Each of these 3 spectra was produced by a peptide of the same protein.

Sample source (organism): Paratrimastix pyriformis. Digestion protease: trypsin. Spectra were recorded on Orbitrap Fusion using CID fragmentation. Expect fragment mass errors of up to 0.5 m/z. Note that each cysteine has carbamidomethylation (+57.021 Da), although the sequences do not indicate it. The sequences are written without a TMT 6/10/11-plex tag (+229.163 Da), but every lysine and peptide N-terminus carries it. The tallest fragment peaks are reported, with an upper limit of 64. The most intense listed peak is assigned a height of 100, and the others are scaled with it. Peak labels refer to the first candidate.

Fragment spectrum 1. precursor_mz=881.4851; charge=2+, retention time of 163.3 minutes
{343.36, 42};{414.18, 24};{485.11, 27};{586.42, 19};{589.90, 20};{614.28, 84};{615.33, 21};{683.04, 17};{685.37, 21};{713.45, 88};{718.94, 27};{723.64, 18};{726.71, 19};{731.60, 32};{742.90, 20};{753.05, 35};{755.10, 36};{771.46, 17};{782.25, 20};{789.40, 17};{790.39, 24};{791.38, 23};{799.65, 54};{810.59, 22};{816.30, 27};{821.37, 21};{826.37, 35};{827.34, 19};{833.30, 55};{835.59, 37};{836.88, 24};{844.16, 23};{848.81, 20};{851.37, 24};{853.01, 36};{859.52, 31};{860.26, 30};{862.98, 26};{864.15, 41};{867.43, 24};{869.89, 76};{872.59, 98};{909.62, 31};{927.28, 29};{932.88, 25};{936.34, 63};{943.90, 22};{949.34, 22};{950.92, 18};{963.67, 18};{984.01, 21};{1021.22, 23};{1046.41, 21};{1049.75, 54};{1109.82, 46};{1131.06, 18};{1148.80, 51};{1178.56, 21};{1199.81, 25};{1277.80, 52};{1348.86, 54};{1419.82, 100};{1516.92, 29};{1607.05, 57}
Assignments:
| m/z | ion |
|---|---|
| 835.59 | y7 |
| 936.34 | y8 |
| 1049.75 | y9 |
| 1148.80 | y10 |
| 1277.80 | y11 |
| 1348.86 | y12 |
| 1419.82 | y13 |
| 343.36 | b1 |
| 414.18 | b2 |
| 614.28 | b4 |
| 713.45 | b5 |
| 826.37 | b6 |
| 1516.92 | b12 |
| 909.62 | b7-H2O |
| 1109.82 | b9-H2O |
| 586.42 | a4 |
| 872.59 | prec-H2O++ |
| 615.33 | b4 iso1 |
| 827.34 | b6 iso1 |
Putative peptide: IAAEVLTSLMEEAR - 0.99

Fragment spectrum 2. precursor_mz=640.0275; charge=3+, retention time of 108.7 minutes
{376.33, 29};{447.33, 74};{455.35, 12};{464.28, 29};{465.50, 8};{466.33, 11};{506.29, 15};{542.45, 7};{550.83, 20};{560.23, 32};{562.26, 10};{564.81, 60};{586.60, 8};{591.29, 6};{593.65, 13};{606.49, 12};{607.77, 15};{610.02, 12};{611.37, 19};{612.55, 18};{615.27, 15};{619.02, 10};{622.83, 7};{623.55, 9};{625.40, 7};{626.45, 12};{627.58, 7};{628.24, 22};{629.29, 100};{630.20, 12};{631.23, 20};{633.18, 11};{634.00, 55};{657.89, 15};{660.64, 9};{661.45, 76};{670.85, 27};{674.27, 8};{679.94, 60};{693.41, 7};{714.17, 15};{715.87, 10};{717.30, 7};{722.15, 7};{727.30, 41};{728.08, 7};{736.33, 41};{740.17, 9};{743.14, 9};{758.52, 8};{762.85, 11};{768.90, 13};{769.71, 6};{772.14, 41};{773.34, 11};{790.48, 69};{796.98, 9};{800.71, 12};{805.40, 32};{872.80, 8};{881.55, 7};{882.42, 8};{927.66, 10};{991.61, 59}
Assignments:
| m/z | ion |
|---|---|
| 376.33 | y1 |
| 447.33 | y2 |
| 560.23 | y3 |
| 661.45 | y4 |
| 790.48 | y5 |
| 927.66 | y6 |
| 464.28 | y6++ |
| 622.83 | y8++ |
| 506.29 | b2 |
| 674.27 | b4 |
| 805.40 | b5 |
| 991.61 | b6 |
| 564.81 | b7++ |
| 629.29 | b8++ |
| 679.94 | b9++ |
| 736.33 | b10++ |
| 772.14 | b11++ |
| 542.45 | y3-H2O |
| 670.85 | b9-H2O++ |
| 634.00 | prec-H2O+++ |
Putative peptide: YIPAMWHETLAK - 0.99

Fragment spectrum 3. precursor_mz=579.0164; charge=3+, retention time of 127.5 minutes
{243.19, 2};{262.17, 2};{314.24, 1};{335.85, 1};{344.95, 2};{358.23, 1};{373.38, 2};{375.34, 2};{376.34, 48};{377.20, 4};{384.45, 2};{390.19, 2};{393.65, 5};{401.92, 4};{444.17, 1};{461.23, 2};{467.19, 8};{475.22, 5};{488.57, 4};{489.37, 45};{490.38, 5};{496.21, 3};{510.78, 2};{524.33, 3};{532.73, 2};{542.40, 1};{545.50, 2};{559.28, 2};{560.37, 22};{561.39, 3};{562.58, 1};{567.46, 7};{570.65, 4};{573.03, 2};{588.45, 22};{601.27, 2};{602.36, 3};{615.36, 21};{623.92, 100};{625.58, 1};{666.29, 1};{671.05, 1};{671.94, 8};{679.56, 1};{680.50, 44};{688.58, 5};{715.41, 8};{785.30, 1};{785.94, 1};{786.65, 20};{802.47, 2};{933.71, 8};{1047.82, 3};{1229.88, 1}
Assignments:
| m/z | ion |
|---|---|
| 376.34 | y1 |
| 489.37 | y2 |
| 560.37 | y3 |
| 688.58 | y4 |
| 802.47 | y5 |
| 401.92 | y5++ |
| 475.22 | y6++ |
| 567.46 | y8++ |
| 545.50 | b3 |
| 602.36 | b4 |
| 715.41 | b5 |
| 786.65 | b6 |
| 393.65 | b6++ |
| 933.71 | b7 |
| 1047.82 | b8 |
| 524.33 | b8++ |
| 588.45 | b9++ |
| 623.92 | b10++ |
| 680.50 | b11++ |
| 377.20 | y1 iso1 |
| 490.38 | y2 iso1 |
| 561.39 | y3 iso1 |
Putative peptide: MAIGLAFNQAIK - 0.99

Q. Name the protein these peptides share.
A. urocanate hydratase (PAPYR_5116, A0ABQ8UQS3).

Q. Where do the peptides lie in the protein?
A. YIPAMWHETLAK (57-68), IAAEVLTSLMEEAR (463-476), MAIGLAFNQAIK (525-536).

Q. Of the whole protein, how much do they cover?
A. Residues covered: 38; residues in the protein: 679; coverage: 6%.